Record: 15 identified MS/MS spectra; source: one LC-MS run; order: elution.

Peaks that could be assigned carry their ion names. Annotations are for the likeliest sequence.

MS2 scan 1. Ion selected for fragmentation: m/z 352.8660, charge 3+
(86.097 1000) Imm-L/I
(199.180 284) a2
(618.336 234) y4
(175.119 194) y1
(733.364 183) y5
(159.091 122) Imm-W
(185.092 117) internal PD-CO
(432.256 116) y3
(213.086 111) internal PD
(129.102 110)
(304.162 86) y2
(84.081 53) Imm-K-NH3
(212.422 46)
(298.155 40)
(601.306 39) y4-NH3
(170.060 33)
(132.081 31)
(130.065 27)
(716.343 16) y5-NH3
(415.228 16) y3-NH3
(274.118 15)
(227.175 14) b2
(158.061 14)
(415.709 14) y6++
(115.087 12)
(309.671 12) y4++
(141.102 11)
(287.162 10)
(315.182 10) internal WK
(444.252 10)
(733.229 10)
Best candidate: LIPDWKER
Assignment confidence: 0.99

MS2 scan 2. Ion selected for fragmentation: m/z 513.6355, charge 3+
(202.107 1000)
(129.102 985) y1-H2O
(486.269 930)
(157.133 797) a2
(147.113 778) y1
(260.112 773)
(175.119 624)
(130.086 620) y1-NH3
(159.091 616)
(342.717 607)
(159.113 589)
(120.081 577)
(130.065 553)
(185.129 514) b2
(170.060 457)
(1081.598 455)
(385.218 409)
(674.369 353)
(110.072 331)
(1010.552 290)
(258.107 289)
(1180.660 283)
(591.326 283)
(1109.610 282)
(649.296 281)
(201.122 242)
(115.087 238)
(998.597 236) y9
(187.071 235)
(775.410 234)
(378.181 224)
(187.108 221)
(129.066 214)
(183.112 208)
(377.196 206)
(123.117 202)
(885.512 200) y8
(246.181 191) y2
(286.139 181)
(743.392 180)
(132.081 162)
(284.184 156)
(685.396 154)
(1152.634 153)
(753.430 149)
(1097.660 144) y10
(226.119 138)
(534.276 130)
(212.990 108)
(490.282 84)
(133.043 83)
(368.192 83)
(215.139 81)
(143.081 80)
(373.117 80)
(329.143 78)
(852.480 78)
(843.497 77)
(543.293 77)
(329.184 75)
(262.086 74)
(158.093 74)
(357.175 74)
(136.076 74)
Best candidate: IAAGEVIERPASVVK
Assignment confidence: 0.90

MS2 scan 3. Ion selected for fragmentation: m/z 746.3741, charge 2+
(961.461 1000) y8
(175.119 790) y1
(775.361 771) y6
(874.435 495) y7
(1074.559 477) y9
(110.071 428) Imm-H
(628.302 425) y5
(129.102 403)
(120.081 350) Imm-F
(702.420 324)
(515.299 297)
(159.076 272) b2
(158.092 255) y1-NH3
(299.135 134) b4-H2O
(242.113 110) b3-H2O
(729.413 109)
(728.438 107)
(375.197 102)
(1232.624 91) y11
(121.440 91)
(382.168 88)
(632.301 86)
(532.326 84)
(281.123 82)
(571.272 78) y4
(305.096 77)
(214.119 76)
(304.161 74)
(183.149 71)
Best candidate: TGTGTLSVFGHQMR
Assignment confidence: 0.99

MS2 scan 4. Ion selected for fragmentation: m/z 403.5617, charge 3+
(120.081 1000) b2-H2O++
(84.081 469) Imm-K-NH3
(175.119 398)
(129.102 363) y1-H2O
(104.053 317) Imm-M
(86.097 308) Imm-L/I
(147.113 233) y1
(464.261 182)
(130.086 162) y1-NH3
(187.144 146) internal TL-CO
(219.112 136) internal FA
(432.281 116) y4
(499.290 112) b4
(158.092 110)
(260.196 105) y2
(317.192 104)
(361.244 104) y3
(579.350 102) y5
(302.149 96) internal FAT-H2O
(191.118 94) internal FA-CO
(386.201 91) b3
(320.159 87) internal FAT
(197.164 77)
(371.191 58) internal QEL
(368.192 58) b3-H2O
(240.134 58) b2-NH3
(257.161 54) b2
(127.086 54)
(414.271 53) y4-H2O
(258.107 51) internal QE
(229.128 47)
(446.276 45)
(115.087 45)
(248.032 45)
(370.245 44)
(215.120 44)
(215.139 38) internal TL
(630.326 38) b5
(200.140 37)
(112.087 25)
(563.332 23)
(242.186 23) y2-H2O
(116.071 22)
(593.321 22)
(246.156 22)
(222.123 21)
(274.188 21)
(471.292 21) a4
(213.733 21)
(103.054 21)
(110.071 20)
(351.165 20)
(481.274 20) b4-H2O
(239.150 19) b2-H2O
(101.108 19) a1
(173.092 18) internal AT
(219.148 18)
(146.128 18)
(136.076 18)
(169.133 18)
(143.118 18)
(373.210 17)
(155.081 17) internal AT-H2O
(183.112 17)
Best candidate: KQELMFATLK
Assignment confidence: 0.99
Probably mixed in: AKFVPTVFAAR/3 at m/z 402.90, with 175.119 (y1), 200.140 (b2), 246.156 (y2), 317.192 (y3), 446.276 (b4), 464.261 (y4), 563.332 (y5)

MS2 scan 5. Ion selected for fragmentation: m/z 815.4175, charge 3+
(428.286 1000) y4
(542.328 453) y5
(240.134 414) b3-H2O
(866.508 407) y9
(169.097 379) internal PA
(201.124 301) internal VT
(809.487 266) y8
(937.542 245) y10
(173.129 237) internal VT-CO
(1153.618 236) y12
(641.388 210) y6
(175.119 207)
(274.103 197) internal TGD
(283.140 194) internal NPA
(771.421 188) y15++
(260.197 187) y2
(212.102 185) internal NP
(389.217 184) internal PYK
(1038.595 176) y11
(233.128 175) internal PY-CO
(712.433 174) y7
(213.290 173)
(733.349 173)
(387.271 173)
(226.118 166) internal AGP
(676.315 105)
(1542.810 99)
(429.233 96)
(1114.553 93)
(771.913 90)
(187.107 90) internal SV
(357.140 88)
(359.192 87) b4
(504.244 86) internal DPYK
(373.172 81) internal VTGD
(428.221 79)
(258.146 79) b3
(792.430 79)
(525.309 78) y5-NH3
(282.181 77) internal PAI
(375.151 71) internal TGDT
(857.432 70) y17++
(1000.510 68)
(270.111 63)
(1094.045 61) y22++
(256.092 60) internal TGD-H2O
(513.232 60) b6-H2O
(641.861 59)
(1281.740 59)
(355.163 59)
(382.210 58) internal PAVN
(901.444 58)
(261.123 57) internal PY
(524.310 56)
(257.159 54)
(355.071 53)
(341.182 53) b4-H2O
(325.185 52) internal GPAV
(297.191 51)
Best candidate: ASVTGDTVGDPYKDTAGPAVNPAIK
Assignment confidence: 0.99

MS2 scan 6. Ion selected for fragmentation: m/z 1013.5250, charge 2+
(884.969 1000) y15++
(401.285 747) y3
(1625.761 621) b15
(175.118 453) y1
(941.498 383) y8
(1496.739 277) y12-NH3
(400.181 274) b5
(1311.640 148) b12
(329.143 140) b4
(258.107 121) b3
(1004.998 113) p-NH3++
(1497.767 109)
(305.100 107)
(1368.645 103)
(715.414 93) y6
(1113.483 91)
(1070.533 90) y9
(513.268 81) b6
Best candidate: AADAAIWTREPEQADLIR
Assignment confidence: 0.99

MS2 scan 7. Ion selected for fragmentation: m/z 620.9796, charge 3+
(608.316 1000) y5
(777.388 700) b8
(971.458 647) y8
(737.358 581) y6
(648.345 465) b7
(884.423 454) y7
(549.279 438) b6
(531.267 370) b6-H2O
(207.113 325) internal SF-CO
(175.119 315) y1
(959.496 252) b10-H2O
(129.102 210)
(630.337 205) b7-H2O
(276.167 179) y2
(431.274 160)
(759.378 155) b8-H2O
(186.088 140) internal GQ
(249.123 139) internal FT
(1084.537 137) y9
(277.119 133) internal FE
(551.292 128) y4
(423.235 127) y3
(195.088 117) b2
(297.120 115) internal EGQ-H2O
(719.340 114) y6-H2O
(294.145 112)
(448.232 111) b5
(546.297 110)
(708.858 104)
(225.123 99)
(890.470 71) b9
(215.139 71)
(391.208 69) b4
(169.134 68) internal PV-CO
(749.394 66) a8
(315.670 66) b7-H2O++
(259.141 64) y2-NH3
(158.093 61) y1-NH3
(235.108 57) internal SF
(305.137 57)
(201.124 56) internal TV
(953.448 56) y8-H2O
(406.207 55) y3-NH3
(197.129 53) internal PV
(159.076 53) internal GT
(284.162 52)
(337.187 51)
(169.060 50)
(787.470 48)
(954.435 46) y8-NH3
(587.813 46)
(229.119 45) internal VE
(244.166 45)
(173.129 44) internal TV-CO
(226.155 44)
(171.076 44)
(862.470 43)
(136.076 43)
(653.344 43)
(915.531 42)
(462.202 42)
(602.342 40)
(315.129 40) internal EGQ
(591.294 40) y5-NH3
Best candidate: HGPVGTVELSFEGQFTR
Assignment confidence: 0.99

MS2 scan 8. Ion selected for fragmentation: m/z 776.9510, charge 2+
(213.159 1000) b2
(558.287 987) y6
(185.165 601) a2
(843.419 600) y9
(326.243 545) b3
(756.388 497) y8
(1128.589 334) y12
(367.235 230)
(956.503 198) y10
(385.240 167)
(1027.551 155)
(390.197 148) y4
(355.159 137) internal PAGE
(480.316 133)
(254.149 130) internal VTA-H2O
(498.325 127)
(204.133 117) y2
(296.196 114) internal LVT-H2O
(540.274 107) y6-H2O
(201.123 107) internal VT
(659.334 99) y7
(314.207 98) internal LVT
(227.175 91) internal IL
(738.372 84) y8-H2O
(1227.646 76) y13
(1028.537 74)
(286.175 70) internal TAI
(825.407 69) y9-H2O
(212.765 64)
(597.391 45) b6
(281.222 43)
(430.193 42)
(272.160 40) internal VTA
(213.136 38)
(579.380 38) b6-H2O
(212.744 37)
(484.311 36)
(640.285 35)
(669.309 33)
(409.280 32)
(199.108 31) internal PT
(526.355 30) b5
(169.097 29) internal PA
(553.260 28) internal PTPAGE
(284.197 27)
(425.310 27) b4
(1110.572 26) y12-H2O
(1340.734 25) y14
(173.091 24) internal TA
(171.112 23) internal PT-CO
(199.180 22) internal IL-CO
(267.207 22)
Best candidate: VILVTAISPTPAGEGK
Assignment confidence: 0.99

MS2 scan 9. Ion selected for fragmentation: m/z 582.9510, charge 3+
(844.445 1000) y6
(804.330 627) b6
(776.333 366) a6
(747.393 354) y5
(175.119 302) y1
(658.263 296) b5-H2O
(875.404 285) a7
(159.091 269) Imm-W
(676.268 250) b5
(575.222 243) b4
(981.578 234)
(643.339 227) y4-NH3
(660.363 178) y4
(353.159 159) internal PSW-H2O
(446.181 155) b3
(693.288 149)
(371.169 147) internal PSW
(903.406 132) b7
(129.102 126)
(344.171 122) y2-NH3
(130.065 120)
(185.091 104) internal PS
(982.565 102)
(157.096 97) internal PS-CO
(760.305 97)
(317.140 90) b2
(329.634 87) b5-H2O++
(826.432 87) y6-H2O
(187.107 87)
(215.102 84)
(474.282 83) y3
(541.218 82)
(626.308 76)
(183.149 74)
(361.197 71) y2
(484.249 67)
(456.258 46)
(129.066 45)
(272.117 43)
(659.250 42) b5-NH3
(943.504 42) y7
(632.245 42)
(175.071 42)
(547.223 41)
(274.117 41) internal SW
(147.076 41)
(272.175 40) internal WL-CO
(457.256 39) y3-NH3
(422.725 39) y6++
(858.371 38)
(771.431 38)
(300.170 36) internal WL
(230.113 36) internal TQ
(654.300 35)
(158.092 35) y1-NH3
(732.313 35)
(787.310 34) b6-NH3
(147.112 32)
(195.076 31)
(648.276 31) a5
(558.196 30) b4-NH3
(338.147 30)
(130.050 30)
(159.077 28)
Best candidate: RC(+57.02)EETQVPSWLWR
Assignment confidence: 0.99

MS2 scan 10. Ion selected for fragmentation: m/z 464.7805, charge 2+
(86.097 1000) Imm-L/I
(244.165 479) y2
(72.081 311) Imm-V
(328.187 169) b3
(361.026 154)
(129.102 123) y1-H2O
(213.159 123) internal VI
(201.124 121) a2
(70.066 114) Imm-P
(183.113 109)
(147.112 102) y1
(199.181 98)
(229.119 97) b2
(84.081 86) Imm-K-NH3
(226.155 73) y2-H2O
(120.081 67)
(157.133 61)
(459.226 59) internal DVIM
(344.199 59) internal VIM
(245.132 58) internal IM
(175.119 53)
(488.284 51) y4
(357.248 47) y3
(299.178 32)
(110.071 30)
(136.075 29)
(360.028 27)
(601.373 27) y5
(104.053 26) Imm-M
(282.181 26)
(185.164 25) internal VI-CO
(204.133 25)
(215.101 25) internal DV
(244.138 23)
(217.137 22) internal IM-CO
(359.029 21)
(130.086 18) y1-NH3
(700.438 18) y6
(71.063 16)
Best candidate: LDVIMLPK
Assignment confidence: 0.99

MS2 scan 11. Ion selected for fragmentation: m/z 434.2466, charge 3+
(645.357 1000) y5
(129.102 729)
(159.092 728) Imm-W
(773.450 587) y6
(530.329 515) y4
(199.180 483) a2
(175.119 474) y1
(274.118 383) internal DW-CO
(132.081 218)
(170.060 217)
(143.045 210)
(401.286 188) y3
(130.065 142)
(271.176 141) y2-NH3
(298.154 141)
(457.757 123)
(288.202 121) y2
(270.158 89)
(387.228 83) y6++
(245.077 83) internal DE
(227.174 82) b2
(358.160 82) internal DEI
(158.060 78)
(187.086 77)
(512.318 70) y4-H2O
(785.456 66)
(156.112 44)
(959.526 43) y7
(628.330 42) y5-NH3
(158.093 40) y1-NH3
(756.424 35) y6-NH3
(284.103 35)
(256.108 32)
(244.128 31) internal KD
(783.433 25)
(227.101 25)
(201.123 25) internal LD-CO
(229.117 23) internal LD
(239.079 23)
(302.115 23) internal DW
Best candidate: LLDWKDEILR
Assignment confidence: 0.99

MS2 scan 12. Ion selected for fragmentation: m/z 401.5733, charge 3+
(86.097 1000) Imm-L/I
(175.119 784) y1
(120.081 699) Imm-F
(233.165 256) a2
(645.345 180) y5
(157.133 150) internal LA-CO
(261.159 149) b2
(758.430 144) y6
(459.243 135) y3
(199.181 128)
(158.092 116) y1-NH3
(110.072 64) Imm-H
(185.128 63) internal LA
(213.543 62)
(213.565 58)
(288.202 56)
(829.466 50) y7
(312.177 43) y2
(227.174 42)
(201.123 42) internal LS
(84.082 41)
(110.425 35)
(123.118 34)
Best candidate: IFLALSVFHR
Assignment confidence: 0.99

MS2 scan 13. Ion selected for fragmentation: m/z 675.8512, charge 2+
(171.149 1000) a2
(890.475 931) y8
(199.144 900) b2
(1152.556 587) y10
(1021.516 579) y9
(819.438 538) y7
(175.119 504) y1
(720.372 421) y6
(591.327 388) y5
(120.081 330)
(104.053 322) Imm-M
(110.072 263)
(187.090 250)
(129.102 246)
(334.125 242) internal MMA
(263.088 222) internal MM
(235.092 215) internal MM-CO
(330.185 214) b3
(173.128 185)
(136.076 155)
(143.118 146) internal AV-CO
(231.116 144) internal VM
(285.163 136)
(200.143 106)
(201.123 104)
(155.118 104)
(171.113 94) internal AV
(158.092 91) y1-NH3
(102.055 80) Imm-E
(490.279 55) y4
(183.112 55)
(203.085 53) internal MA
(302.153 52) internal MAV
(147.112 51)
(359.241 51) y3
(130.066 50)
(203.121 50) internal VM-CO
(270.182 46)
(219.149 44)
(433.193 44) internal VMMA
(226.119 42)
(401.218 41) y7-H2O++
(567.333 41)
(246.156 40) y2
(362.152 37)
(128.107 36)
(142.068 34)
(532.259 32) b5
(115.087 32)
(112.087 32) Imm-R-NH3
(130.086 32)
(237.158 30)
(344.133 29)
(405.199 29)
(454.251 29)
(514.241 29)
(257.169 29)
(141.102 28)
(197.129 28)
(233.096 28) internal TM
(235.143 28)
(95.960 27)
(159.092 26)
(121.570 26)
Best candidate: VVMMAVETMIAR
Assignment confidence: 0.99

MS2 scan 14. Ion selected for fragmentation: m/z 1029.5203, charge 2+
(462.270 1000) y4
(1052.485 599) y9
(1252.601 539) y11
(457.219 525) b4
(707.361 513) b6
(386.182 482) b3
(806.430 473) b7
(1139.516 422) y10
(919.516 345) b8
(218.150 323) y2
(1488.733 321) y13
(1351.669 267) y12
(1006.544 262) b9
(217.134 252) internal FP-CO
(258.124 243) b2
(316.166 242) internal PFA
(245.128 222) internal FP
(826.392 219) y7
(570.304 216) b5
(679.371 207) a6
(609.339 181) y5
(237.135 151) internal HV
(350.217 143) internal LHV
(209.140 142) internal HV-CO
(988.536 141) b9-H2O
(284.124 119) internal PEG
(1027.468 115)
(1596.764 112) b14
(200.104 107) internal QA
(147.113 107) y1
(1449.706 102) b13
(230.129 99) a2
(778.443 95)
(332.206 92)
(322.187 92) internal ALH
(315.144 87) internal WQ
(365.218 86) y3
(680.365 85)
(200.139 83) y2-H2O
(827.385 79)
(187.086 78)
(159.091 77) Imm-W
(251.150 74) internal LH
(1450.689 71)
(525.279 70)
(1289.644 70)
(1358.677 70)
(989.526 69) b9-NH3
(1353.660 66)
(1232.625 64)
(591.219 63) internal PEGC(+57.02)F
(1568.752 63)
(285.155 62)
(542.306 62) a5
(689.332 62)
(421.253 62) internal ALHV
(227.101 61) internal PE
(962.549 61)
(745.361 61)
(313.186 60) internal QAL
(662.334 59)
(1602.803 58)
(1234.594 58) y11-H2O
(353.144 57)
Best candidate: AWQALHVLSPEGC(+57.02)FPFAK
Assignment confidence: 0.99

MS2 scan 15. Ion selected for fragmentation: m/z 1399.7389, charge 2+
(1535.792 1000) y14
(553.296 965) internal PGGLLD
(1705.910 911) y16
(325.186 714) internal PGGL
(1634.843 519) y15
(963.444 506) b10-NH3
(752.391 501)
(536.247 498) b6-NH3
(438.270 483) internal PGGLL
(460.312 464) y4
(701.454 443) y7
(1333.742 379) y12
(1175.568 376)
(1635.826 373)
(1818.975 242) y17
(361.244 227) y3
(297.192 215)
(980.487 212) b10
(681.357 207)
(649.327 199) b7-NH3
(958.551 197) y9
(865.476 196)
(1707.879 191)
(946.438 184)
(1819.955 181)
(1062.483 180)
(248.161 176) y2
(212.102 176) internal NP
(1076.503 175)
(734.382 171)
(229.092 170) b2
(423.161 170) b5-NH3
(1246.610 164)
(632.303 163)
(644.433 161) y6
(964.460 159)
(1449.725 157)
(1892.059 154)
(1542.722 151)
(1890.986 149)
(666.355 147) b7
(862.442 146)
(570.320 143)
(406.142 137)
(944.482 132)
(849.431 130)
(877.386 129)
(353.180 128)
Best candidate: NNPGGLLDQAIAVSDDFLEQGAIVLTK
Assignment confidence: 0.99

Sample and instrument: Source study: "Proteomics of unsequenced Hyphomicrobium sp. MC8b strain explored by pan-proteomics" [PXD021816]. Species: Hyphomicrobium sp. MC8b. Differential label-free shotgun proteomics of the unsequenced dichloromethane-degrading bacterium Hyphomicrobium sp. MC8b grown with dichloromethane or methanol as sole carbon source (five biological replicates each in the study), searched against a pan-proteome database of 13 Hyphomicrobium genomes. The aim was to identify proteins needed for dichloromethane degradation, notably the DcmA dehalogenase. Conditions of this sample: strain: MC8b; material: cells; medium: mineral minimal medium; time: exponential phase; genome: PRJEB40967. The protein sample was treated with trypsin for digestion. The data come from Q Exactive HF.